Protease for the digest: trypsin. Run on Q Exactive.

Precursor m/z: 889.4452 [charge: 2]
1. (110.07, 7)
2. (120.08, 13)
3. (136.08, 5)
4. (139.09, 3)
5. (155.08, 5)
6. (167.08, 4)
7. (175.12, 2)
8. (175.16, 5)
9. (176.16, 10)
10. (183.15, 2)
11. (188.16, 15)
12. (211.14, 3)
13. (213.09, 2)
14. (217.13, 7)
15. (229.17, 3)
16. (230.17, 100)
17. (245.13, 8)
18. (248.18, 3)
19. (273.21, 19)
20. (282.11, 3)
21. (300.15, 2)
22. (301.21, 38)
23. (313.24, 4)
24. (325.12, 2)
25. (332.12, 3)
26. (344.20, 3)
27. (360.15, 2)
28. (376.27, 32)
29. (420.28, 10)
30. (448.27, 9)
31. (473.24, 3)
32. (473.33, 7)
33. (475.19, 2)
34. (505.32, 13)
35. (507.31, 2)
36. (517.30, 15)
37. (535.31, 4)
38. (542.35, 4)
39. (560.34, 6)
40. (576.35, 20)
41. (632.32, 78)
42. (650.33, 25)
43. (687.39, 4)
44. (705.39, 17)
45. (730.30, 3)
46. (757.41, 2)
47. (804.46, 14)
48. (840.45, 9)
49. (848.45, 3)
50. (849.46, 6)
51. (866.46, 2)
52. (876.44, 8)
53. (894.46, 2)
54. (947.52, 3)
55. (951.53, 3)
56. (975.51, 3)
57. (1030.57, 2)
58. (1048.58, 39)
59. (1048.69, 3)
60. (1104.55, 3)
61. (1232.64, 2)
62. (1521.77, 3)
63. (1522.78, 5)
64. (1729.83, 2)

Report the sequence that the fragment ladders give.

Converting the precursor at m/z 889.4452 (2+) to neutral mass gives 1776.876 Da.

y ladder (C-terminus first), start = water + proton (19.018):
y1 376.27: +357.25 = K(+229.16)
y2 505.32: +129.05 = E
y3 576.35: +71.03 = A
y4 705.39: +129.04 = E
y5 804.46: +99.07 = V
y6 951.53: +147.07 = F
y7 1048.58: +97.05 = P
Whole peptide (MH+) minus the last y ion: 729.30 = a gap, left open

The b series is read from the N-terminus and starts from a proton (1.007):
b1 301.21: +300.20 = A with the terminal +229.16
b2 448.27: +147.06 = F
b? 730.30: +282.03 = a gap, left open

From these steps alone: (tmt)-AF{282.03}PFVEAEK(tmt).

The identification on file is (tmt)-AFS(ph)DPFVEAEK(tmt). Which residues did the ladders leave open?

282.03 Da is S(ph)D, whose residues add up to 282.025.
The peptide's calculated mass is 1776.874 Da.

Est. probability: 99%
Identified fragments:
230.17	tag ion
632.32	b(4)-98
1048.58	y(7)
301.21	b(1)
376.27	y(1)
576.35	y(3)
273.21	a(1)
705.39	y(4)
517.30	b(3)-98
804.46	y(5)
120.08	immonium F
505.32	y(2)
420.28	a(2)
448.27	b(2)
840.45	p-98^2+
876.44	b(6)-98
245.13	PF internal
217.13	PF-28 internal
687.39	y(4)-18
344.20	PFV internal
951.53	y(6)
473.24	PFVE internal
1104.55	b(8)-98
730.30	b(4)
975.51	b(7)-98
1030.57	y(7)-18
300.15	VEA internal
360.15	DPF internal
213.09	DP internal
1232.64	y(9)-98